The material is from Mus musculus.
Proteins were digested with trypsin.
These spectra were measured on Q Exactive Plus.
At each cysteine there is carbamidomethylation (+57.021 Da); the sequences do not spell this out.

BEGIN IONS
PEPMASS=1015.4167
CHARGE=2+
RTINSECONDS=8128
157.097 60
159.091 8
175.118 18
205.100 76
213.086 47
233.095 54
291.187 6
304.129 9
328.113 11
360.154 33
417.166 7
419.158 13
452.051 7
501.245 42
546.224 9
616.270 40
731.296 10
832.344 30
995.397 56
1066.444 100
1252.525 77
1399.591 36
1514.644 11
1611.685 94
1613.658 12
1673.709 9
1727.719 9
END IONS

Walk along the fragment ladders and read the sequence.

In neutral form, the 2+ precursor at m/z 1015.4167 has a mass of 2028.819 Da.

Stepping through the y ions from the C-terminus, beginning from water plus a proton (19.018):
y1 175.118: +156.100 = R
y3 501.245: +326.127 = perhaps Y + Y
y4 616.270: +115.025 = D
y5 731.296: +115.026 = D
y6 832.344: +101.048 = T
y7 995.397: +163.053 = Y
y8 1066.444: +71.047 = A
y9 1252.525: +186.081 = W
y10 1399.591: +147.066 = F
From the last y ion up to MH+: 630.24 = a gap of unknown composition

With a proton (1.007) as the starting point, the b ladder from the N-terminus reads:
b2 233.095: +232.088 = a gap that may be M + T (this step gives no order)
b3 304.129: +71.034 = A
b4 419.158: +115.029 = D

From b 419.158, y 1399.591 and the neutral mass: 212.08 = a gap that may be D + P (this step gives no order)

Result: [gap 232.088]AD[gap 212.08]FWAYTDD[gap 326.127]R, incomplete where a mass is shown.

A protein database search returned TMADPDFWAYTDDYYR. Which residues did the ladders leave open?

- TM: calculated 232.088, observed 232.088
- PD: calculated 212.080, observed 212.08
- YY: calculated 326.127, observed 326.127
Total: 2028.820 Da calculated, 2028.819 Da from the precursor.

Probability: 99%
Annotation:
175.12  y1+
501.25  y3+
616.27  y4+
731.30  y5+
832.34  y6+
995.40  y7+
1066.44  y8+
1252.53  y9+
1399.59  y10+
233.10  b2+
304.13  b3+
419.16  b4+
205.10  a2+
213.09  DP internal
328.11  DPD internal
360.15  PDF internal
159.09  immonium W